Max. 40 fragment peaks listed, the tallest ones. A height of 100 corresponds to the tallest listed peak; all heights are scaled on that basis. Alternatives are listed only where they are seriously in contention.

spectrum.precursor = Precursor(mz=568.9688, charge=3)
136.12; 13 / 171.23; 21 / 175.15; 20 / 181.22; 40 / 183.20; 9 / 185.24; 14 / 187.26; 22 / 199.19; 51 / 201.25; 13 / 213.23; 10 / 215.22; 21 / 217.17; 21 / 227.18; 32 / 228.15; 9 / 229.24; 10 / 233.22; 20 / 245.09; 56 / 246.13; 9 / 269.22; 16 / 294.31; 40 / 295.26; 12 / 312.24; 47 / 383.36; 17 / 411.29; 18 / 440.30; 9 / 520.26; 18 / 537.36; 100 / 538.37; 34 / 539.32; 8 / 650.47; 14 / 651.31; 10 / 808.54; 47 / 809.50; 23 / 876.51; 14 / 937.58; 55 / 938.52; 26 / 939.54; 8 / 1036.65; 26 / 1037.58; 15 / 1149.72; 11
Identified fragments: [(175.15, "y1"), (312.24, "y2"), (440.30, "y3"), (537.36, "y4"), (269.22, "y4++"), (650.47, "y5"), (808.54, "y7"), (937.58, "y8"), (1036.65, "y9"), (1149.72, "y10"), (245.09, "b2"), (294.31, "y2-H2O"), (227.18, "b2-H2O"), (217.17, "a2"), (538.37, "y4 isotope"), (809.50, "y7 isotope"), (938.52, "y8 isotope")]
What it could be:
1) EDIPTLVEGTLPQHR (high)
Modified residues: none; Formula: C74H121N21O25; Matched intensity: 60%; Order not fixed by the main ion series: E1-D2, I3-T5, G9-T10

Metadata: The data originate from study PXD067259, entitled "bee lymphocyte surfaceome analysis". Species of origin: Apis mellifera. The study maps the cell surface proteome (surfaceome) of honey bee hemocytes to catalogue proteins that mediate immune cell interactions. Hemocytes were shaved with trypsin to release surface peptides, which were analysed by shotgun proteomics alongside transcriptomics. Conditions of this sample: material: hemocytes; extract: cell-surface tryptic shaving peptides. The proteins underwent trypsin digestion. The instrument was Orbitrap Exploris 240, and the fragmentation method was HCD. Fragment masses are of low resolution, good to about 0.5 m/z.